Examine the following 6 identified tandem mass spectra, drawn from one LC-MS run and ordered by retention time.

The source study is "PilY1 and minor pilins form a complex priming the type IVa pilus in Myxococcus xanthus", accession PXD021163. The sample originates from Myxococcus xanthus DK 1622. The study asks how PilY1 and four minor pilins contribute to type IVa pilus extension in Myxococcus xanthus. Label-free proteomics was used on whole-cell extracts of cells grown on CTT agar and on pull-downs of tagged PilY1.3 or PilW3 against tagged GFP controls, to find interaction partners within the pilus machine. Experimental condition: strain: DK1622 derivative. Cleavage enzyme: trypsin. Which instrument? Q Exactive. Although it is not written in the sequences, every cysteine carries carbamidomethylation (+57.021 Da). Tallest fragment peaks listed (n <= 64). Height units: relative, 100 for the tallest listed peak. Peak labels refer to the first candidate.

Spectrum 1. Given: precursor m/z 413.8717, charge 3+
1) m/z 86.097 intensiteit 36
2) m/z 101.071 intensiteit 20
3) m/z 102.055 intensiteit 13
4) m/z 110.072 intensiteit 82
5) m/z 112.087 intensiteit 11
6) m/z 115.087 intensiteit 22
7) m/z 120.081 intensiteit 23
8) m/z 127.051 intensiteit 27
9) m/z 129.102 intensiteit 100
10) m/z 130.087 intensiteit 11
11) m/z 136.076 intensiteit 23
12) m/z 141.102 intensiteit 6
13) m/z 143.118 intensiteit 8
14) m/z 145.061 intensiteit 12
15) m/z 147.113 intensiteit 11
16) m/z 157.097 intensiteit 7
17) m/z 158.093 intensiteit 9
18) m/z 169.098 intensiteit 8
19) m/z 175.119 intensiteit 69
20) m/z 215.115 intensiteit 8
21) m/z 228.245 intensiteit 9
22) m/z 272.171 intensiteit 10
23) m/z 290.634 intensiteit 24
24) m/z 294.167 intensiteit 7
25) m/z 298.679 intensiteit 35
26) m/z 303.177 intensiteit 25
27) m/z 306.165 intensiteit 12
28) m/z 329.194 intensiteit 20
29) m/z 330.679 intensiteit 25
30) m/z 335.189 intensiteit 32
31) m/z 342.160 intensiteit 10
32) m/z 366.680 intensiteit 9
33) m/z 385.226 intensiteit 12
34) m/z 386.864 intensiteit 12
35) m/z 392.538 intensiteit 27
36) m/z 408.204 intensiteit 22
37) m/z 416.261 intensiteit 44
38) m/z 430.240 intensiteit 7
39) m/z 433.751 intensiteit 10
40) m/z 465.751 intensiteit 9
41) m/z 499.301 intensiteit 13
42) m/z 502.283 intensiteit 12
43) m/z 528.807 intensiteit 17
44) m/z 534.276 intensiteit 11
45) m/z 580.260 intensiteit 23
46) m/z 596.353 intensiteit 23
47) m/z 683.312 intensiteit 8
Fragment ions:
175.119	y1 +R
303.177	y2 +Q
416.261	y3 +L
330.679	y5++ +PM(+15.99)
465.751	y7++ +RN
534.276	y8++ +H
580.260	b5
290.634	b5++
158.093	y1-NH3
499.301	y4-CH4SO
596.353	y5-CH4SO
298.679	y5-CH4SO++
433.751	y7-CH4SO++
502.283	y8-CH4SO++
145.061	a2
392.538	prec-CH4SO+++
294.167	internal HR
86.097	imm(L/I)
101.071	imm(Q)
110.072	imm(H)
112.087	imm(R-NH3)
Top hit: GDHRNPM(+15.99)LQR (99%)
Formula: C49H82N20O16S
Error: -0.5 ppm

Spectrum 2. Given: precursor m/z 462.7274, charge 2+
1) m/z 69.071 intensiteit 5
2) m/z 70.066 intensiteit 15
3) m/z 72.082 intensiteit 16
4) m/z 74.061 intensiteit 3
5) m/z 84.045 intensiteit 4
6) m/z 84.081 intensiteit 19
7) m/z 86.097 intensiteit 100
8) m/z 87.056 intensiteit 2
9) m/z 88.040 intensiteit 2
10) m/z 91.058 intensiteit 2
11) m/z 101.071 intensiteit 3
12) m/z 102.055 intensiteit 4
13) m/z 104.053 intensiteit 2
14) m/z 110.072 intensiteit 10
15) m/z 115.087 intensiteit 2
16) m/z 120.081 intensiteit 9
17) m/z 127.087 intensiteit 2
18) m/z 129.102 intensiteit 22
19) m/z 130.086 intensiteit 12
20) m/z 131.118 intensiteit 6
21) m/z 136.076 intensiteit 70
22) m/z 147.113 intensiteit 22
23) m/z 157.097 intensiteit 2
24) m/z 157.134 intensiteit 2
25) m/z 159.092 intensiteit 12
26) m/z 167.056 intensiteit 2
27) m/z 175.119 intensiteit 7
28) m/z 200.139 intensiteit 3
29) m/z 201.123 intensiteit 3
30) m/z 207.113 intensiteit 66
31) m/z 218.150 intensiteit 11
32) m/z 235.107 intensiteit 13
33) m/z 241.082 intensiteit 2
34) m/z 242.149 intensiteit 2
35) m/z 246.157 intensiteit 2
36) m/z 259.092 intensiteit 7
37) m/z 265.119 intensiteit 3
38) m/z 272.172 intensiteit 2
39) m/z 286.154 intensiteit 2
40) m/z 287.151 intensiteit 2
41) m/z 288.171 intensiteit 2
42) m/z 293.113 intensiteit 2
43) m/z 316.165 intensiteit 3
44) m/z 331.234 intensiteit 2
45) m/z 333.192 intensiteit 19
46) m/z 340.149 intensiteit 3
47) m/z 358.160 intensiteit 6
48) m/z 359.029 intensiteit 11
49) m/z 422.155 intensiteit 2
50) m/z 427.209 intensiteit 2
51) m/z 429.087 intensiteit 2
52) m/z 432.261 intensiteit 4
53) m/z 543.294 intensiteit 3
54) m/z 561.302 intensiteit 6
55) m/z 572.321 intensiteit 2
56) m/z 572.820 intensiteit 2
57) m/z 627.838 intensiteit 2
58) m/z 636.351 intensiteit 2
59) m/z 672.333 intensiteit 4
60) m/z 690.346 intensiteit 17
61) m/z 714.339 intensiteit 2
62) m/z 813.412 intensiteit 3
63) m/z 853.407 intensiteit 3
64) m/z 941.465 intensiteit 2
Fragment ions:
147.113	y1 +K
333.192	y2 +W
432.261	y3 +V
561.302	y4 +E
690.346	y5 +E
853.407	y6 +Y
427.209	y6++
235.107	b2 +AY
129.102	y1-H2O
130.086	y1-NH3
316.165	y2-NH3
543.294	y4-H2O
672.333	y5-H2O
207.113	a2
241.082	internal EE-H2O
259.092	internal EE
265.119	internal YE-CO
286.154	internal VW
293.113	internal YE
340.149	internal EEV-H2O
358.160	internal EEV
422.155	internal YEE
72.082	imm(V)
84.045	imm(E-H2O)
84.081	imm(K-NH3)
102.055	imm(E)
136.076	imm(Y)
159.092	imm(W)
Top hit: AYEEVWK (99%)
Formula: C44H61N9O13
Error: +1.5 ppm

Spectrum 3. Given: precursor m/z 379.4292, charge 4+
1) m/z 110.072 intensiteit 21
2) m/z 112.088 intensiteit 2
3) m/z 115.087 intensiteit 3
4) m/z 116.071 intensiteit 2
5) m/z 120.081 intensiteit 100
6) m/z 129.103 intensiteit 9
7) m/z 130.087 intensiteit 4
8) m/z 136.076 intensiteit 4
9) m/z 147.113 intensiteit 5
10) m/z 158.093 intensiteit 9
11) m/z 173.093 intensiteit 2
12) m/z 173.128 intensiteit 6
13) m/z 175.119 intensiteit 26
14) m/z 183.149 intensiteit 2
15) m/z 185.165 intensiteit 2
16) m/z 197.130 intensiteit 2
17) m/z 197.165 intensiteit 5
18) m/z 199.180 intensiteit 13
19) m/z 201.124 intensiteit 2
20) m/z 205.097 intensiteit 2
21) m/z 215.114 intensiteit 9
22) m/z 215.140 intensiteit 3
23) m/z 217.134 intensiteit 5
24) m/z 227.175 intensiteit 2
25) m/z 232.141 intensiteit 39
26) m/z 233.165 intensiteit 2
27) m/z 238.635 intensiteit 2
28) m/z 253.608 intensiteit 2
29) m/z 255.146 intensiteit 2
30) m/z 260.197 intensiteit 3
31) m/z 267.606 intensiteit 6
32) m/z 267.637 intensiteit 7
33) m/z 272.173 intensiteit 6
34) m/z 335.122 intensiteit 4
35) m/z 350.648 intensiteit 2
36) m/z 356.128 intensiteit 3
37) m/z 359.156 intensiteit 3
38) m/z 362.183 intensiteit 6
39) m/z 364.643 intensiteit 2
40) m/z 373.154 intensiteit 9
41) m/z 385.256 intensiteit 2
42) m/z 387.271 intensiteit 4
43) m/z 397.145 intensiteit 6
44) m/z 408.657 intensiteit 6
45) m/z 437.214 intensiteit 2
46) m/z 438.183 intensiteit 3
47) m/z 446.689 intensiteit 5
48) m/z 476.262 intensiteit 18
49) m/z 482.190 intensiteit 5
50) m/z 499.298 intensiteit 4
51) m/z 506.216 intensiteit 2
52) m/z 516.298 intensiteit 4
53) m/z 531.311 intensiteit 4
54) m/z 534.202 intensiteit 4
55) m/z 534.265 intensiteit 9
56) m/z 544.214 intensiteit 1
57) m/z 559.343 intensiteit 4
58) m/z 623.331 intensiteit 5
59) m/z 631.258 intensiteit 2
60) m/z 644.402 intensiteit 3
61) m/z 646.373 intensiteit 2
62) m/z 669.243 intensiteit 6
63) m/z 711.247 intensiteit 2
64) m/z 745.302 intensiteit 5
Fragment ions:
175.119	y1 +R
232.141	y2 +G
476.262	y4 +PF
238.635	y4++
623.331	y5 +F
745.302	b7
373.154	b7++
446.689	b8++ +F
158.093	y1-NH3
215.114	y2-NH3
362.183	y3-NH3
364.643	b7-NH3++
205.097	internal FG
397.145	internal HGSD
631.258	internal PHGSDH
110.072	imm(H)
112.088	imm(R-NH3)
120.081	imm(F)
Top hit: NPHGSDHFFPFGR (90%)
Formula: C70H91N21O18
Error: +1.7 ppm

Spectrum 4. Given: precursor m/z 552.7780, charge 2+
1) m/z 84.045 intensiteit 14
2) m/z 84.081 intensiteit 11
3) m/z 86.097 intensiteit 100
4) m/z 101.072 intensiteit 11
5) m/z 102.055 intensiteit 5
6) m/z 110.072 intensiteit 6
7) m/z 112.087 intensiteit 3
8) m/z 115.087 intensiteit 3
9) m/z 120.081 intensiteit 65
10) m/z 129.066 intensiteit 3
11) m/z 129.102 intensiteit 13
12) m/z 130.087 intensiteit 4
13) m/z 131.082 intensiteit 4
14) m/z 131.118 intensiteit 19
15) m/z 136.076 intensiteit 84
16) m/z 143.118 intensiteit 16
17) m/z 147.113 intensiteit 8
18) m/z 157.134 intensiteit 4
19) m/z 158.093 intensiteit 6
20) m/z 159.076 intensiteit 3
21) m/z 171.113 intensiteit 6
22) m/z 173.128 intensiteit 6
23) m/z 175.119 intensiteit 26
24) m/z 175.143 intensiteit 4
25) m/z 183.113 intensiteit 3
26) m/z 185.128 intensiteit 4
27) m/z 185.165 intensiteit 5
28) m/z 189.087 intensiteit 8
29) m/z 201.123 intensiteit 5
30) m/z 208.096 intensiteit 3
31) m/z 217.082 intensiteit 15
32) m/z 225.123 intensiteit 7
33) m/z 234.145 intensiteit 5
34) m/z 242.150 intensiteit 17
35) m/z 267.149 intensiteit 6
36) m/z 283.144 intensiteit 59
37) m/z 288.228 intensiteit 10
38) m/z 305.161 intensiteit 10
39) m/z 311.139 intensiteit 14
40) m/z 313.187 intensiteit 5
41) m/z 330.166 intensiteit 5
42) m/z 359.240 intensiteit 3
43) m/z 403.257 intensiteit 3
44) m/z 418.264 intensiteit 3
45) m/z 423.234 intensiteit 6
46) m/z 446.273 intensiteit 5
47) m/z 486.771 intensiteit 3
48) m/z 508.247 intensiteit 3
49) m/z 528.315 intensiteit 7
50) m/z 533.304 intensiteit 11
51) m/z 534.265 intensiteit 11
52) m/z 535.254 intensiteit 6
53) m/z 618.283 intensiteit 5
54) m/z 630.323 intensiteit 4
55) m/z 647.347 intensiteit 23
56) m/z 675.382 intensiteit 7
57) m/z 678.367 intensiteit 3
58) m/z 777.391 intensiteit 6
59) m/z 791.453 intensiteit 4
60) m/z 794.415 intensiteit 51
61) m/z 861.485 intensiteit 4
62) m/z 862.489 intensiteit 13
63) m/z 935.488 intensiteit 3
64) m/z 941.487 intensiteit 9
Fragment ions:
175.119	y1 +R
359.240	y3 +IA
446.273	y4 +S
533.304	y5 +S
647.347	y6 +N
794.415	y7 +F
941.487	y8 +F
311.139	b2 +YF
158.093	y1-NH3
630.323	y6-NH3
777.391	y7-NH3
283.144	a2
157.134	internal IA-CO
173.128	internal SI-CO
183.113	internal SI-H2O
185.128	internal IA
201.123	internal SI
86.097	imm(L/I)
112.087	imm(R-NH3)
120.081	imm(F)
136.076	imm(Y)
Top hit: YFFNSSIAR (99%)
Formula: C52H73N13O14
Error: +1.3 ppm

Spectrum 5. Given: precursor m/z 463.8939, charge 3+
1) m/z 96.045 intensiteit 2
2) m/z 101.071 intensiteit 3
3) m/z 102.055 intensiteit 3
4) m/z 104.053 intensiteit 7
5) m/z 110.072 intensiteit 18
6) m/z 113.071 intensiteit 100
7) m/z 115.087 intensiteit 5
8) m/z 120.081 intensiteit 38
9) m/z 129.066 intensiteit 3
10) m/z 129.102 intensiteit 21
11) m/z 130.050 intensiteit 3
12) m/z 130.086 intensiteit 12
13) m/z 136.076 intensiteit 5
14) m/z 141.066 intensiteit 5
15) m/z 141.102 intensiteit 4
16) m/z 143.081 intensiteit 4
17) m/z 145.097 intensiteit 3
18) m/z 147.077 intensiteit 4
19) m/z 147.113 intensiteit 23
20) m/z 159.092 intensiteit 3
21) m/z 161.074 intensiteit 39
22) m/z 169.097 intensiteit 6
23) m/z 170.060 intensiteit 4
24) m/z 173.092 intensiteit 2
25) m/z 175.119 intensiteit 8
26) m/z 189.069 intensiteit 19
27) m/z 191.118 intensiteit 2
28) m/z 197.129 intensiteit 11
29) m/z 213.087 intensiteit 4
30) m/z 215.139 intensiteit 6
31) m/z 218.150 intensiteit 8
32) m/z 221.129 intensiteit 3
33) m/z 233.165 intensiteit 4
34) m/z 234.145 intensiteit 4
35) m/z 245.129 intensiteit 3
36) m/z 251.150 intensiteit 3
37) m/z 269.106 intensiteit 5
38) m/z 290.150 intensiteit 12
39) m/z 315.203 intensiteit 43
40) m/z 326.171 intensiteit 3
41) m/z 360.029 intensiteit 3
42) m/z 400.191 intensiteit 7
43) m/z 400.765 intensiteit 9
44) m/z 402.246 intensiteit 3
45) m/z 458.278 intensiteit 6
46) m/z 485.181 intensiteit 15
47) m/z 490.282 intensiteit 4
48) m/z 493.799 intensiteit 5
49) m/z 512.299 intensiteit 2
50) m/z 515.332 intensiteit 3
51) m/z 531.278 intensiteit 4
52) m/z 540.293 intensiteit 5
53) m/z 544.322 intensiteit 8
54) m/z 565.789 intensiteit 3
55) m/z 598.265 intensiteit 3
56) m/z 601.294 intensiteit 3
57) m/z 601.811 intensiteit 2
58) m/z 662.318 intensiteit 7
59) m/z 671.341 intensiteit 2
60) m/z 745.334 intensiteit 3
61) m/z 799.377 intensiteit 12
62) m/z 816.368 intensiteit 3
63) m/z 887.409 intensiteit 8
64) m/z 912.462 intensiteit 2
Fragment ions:
147.113	y1 +K
218.150	y2 +A
315.203	y3 +P
531.278	y5 +TD
662.318	y6 +M
799.377	y7 +H
400.191	y7++
912.462	y8 +I
565.789	y10++ +AF
189.069	b2 +GM
129.102	y1-H2O
130.086	y1-NH3
161.074	a2
115.087	internal AA-CO
141.102	internal PA-CO
143.081	internal AA
169.097	internal PA
213.087	internal DP
251.150	internal IH
269.106	internal HM
290.150	internal AAF
485.181	internal HMTD
104.053	imm(M)
110.072	imm(H)
120.081	imm(F)
Top hit: GMAAFIHMTDPAK (99%)
Formula: C61H96N16O17S2
Error: +1.3 ppm

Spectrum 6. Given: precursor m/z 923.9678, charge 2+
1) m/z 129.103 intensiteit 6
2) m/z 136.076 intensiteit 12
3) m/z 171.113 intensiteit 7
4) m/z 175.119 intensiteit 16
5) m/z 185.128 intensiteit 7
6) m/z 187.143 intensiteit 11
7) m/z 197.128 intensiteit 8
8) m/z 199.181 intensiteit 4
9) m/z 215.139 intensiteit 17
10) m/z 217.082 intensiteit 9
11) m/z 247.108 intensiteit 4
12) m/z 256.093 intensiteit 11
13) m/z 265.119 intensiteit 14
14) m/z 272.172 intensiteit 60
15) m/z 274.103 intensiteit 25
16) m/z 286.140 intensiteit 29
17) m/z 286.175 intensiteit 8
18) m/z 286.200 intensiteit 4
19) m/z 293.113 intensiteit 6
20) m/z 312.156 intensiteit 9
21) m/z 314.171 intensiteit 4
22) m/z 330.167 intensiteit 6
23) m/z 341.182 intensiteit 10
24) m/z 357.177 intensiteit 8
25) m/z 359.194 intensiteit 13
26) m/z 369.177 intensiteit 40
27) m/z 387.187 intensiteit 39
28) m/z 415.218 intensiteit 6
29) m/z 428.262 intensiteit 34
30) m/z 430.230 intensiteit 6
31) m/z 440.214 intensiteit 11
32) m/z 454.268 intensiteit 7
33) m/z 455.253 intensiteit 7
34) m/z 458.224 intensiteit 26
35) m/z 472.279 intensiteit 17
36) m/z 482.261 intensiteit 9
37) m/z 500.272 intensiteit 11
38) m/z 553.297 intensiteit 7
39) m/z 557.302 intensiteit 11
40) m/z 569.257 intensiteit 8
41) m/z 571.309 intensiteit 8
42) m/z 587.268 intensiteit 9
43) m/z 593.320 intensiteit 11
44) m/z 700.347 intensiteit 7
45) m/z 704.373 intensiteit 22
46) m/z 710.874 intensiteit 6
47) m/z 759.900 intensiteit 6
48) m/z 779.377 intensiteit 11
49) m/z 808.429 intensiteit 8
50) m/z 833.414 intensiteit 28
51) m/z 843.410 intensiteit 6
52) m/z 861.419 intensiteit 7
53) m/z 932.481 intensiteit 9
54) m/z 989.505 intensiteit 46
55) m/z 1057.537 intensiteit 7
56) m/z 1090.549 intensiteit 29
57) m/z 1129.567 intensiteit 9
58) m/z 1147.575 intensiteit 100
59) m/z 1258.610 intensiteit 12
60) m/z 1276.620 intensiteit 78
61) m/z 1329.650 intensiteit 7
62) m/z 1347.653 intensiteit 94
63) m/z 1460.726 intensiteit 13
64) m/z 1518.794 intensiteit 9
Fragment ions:
175.119	y1 +R
272.172	y2 +P
428.262	y4 +GV
557.302	y5 +E
704.373	y6 +F
833.414	y7 +E
932.481	y8 +V
989.505	y9 +G
1090.549	y10 +T
1147.575	y11 +G
1276.620	y12 +E
1347.653	y13 +A
1460.726	y14 +L
171.113	b2 +IG
286.140	b3 +D
387.187	b4 +T
500.272	b5 +L
571.309	b6 +A
700.347	b7 +E
1129.567	y11-H2O
1258.610	y12-H2O
1329.650	y13-H2O
369.177	b4-H2O
482.261	b5-H2O
553.297	b6-H2O
359.194	a4
472.279	a5
185.128	internal LA
187.143	internal TL-CO
197.128	internal VP
215.139	internal TL
217.082	internal DT
256.093	internal GDT-H2O
274.103	internal GDT
286.175	internal TLA
312.156	internal DTL-H2O
314.171	internal LAE
330.167	internal DTL
415.218	internal TLAE
Top hit: IGDTLAEGTGVEFEGVPR (99%)
Formula: C80H127N21O29
Error: +5.5 ppm